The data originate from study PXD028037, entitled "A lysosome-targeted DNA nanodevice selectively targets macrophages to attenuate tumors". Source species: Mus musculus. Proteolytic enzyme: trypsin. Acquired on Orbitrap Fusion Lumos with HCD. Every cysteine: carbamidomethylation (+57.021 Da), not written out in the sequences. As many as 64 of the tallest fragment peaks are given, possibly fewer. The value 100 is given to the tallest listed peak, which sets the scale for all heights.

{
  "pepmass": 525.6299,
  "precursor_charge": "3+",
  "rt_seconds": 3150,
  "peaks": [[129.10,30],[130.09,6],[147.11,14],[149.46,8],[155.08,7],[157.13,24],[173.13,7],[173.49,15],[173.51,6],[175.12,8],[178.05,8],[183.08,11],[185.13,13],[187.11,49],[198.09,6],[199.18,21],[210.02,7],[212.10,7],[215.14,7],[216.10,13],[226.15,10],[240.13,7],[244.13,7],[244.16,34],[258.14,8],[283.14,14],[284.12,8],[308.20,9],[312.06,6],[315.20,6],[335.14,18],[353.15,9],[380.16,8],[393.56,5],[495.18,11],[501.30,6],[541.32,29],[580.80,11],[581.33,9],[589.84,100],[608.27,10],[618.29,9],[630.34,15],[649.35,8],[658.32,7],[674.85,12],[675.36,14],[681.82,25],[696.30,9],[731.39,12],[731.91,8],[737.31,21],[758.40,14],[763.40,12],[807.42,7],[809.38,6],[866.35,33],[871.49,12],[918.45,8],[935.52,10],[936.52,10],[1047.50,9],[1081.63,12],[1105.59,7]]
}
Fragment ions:
147.11 y1
649.35 y6
763.40 y7
1105.59 y10
674.85 y12(2+)
731.39 y13(2+)
129.10 y1-18
130.09 y1-17
258.14 y2-17
199.18 a2
675.36 y12(2+) M+1
Call: IIDKTQLNSSSLQK - good
Calculated monoisotopic mass: 1573.8675 Da; Error: +0.2 ppm; Backbone bonds with an ion: 6 of 13; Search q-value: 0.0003; Species: Mus musculus; Stretches of unproven order: D3-K4, T5-L7, S9-Q13